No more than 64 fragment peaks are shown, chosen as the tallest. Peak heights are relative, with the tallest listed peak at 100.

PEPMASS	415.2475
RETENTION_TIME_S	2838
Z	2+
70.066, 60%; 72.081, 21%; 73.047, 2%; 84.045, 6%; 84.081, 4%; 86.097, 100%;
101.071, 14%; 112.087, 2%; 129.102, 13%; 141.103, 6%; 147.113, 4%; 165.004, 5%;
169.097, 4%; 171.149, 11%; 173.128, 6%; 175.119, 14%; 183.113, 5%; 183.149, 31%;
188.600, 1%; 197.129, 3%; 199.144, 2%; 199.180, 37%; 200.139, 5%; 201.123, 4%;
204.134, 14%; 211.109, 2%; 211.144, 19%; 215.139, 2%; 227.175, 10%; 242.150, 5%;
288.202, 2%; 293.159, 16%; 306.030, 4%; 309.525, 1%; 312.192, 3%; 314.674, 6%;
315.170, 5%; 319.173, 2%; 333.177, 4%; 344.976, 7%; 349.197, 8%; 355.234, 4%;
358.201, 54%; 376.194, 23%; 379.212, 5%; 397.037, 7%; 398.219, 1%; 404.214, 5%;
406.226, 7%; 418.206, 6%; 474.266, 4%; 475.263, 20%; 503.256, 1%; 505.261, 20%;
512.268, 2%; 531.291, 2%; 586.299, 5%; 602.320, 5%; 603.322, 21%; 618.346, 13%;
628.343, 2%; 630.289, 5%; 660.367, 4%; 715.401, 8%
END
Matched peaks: 86.10 is imm(L/I) | 70.07 is imm(P) | 358.20 is y(7)^2 | 183.15 is a(2) | 505.26 is y(5) | 211.14 is b(2) | 204.13 is y(2) | 618.35 is y(6) | 129.10 is y(1)-18 | 715.40 is y(7) | 349.20 is y(7)-18^2 | 84.05 is imm(E-18) | 315.17 is y(3)-18 | 404.21 is y(4) | 84.08 is imm(K-17) | 333.18 is y(3) | 147.11 is y(1) | 312.19 is int PLT | 197.13 is int LT-18 | 215.14 is int LT | 512.27 is int PLTAE
Call: LPLTAEGK selected as M+1
Match confidence: highly likely
Close rivals: none close
Modified residues: none
Formula: C37H65N9O12
Theoretical neutral mass: 827.4753 Da
Matched intensity: 55%
Observed mass: 828.480 Da (M+1 peak)
Likely interfering peptide: LLQVGGSR (2+, m/z 415.25): 175.12 is y(1) | 227.18 is b(2) | 319.17 is y(3) | 355.23 is b(3) | 376.19 is y(4) | 475.26 is y(5) | 603.32 is y(6)

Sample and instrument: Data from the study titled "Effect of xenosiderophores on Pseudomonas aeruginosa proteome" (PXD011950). The sample was prepared from Pseudomonas aeruginosa PAO1. Sample details: strain: PAO1; material: cell lysate; medium: iron-starvation medium. For digestion, trypsin was used. Acquisition instrument: Q Exactive.